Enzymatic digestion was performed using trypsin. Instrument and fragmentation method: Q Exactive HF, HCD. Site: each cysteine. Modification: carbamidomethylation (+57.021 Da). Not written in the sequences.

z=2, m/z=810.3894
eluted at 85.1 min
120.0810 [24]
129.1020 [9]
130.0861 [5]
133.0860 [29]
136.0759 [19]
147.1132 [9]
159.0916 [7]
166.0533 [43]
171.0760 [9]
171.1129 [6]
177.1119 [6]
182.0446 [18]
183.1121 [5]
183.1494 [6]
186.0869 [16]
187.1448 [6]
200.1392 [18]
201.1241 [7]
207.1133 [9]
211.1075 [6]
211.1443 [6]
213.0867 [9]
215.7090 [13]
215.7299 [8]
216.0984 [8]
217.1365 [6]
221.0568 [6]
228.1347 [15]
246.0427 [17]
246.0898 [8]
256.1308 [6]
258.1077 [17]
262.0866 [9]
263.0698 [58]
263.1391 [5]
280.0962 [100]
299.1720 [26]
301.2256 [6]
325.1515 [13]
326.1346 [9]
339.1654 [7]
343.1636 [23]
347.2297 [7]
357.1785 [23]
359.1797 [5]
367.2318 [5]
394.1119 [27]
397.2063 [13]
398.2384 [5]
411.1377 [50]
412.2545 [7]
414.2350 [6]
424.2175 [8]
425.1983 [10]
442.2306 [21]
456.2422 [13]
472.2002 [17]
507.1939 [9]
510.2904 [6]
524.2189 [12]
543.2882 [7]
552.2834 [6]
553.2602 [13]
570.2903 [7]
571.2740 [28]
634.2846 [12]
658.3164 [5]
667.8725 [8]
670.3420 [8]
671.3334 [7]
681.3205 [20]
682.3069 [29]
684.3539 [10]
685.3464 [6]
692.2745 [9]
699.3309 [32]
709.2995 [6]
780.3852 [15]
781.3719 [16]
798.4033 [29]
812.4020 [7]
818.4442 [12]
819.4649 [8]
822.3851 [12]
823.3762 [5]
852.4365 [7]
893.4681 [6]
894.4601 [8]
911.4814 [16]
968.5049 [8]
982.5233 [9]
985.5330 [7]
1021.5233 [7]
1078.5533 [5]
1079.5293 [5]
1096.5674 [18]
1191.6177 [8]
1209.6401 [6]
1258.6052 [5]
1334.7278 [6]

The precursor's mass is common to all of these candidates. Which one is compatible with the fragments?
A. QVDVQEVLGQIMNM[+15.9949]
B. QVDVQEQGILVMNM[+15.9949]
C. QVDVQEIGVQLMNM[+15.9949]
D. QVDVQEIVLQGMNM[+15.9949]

Candidate A: QVDVQEVLGQIMNM[+15.9949]. b and y ions matched in the spectrum: 16 for A, 9 for B, 13 for C and 12 for D.

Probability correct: 99%
Fragment assignments: y1 = 166.05; int LG = 171.11; int GQ = 186.09; a2 = 200.14; b2-NH3 = 211.11; y2-CH4SO = 216.10; b2 = 228.13; int MN = 246.09; int QE = 258.11; y2-H2O = 262.09; y2-NH3 = 263.07; y2 = 280.10; int LGQ = 299.17; b3-H2O = 325.15; b3-NH3 = 326.13; int VQE-H2O = 339.17; b3 = 343.16; int VQE = 357.18; y3-NH3 = 394.11; int VLGQ = 398.24; y3 = 411.14; int LGQI = 412.25; a4 = 414.24; b4-H2O = 424.22; b4-NH3 = 425.20; b4 = 442.23; int VQEV = 456.24; y4-NH3 = 507.19; y4 = 524.22; b5-H2O = 552.28; b5-NH3 = 553.26; b5 = 570.29; a6 = 671.33; b6-H2O = 681.32; b6-NH3 = 682.31; y6-NH3 = 692.27; b6 = 699.33; y6 = 709.30; b7-H2O = 780.39; b7-NH3 = 781.37; b7 = 798.40; y7 = 822.39; b8-H2O = 893.47; b8-NH3 = 894.46; b8 = 911.48; b9 = 968.50; b10-H2O = 1078.55; b10-NH3 = 1079.53; b10 = 1096.57; b11 = 1209.64